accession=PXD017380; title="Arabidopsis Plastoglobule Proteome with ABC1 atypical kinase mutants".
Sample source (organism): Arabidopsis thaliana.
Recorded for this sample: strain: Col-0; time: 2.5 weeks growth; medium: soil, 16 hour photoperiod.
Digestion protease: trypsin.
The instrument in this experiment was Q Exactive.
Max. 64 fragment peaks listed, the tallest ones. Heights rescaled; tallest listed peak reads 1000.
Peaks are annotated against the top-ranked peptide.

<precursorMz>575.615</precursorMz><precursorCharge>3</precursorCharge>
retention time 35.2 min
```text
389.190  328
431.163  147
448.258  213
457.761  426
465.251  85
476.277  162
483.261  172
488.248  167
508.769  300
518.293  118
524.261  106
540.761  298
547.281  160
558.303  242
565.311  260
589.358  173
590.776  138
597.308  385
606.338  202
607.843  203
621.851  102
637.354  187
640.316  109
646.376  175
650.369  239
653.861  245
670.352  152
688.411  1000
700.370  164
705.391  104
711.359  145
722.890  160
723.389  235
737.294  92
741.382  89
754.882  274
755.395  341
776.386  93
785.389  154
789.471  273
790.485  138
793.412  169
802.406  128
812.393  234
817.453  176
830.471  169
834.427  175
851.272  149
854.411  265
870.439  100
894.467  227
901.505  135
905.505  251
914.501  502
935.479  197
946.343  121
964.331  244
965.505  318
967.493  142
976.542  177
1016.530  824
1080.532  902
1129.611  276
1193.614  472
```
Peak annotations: y_5+ 646.376; y_6+ +M(ox) 793.412; y_7+ +T 894.467; y_8+ +A 965.505; y_8++ 483.261; y_9+ +D 1080.532; y_9++ 540.761; y_10+ +I 1193.614; y_10++ 597.308; y_11++ +I 653.861; y_12++ +D 711.359; y_13++ +S 754.882; y_14++ +D 812.393; y_6-NH3+ 776.386; y_7-CH4SO+ 830.471; y_8-CH4SO+ 901.505; y_9-CH4SO+ 1016.530; y_9-CH4SO++ 508.769; y_10-CH4SO+ 1129.611; y_10-CH4SO++ 565.311; y_11-CH4SO++ 621.851
Call: TDSDIIDATM(ox)KELEK
Assignment confidence: secure, 99%
Formula: C71H121N17O30S
Calculated monoisotopic mass: 1723.8186 Da
Intensity explained: 41%
Bond coverage: 10 of 14
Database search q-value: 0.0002
Neutral mass: 1723.823 Da
Stretches of unproven order: K11-K15